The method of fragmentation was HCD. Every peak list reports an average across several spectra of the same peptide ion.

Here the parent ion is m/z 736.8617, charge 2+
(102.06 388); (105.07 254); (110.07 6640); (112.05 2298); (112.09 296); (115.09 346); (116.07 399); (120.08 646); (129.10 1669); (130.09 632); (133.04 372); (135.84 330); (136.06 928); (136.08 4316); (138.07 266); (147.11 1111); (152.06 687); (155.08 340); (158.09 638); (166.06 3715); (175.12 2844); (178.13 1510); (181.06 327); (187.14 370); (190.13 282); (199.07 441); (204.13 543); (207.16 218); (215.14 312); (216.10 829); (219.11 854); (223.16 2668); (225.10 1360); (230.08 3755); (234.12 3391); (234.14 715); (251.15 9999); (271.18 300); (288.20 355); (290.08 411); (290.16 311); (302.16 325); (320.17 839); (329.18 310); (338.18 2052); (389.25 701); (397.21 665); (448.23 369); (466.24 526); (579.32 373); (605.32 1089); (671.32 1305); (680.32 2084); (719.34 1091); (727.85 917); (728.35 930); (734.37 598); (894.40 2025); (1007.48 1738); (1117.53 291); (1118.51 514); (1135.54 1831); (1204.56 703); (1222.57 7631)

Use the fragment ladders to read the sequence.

The neutral mass is 1471.709 Da for the 2+ precursor at m/z 736.8617.

With water plus a proton (19.018) as the starting point, the y ladder from the C-terminus reads:
y1 175.12: +156.10 = R
y2 288.20: +113.08 = L/I
y3 389.25: +101.05 = T
y5 605.32: +216.07 = a gap consistent with D + T, or E + S
y6 734.37: +129.05 = E
y 894.40: +160.03 = a gap consistent with C + G
y 1007.48: +113.08 = L/I
y 1135.54: +128.06 = Q
y 1222.57: +87.03 = S
Step from the final y ion to the whole peptide (MH+): 250.15 = a gap consistent with H + L/I

b ladder as read from the N-terminus, with a proton (1.007) as the base:
b2 251.15: +250.14 = a gap consistent with H + L/I
b3 338.18: +87.03 = S
b4 466.24: +128.06 = Q
b5 579.32: +113.08 = L/I

Sequence with mass gaps: <250.14>SQL<160.03>E<216.07>TLR. Mass does not tell L from I, so L stands for either.

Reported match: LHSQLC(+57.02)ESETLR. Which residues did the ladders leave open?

250.14 = LH (calculated 250.143)
160.03 = C(+57.02) (calculated 160.031)
216.07 = SE (calculated 216.075)
Peptide mass: 1471.709 Da (calculated).

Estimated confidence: near certain
Peak labels: Imm-E 102.06, Imm-H 110.07, Imm-R-NH3 112.09, Imm-C(cam) 133.04, y1-NH3 158.09, y1 175.12, internal-TL-CO 187.14, internal-TL 215.14, internal-SQ 216.10, a2 223.16, internal-HS 225.10, b2 251.15, y2-NH3 271.18, y2 288.20, internal-C(+57.02)E 290.08, b3-H2O 320.17, internal-SQL 329.18, b3 338.18, y3 389.25, b4-H2O 448.23, b4 466.24, b5 579.32, y5 605.32, y11-H2O^2+ 671.32, y11^2+ 680.32, prec-H2O^2+ 727.85, prec-NH3^2+ 728.35, y6 734.37, y7 894.40, y8 1007.48, y9-H2O 1117.53, y9-NH3 1118.51, y9 1135.54, y10-H2O 1204.56, y10 1222.57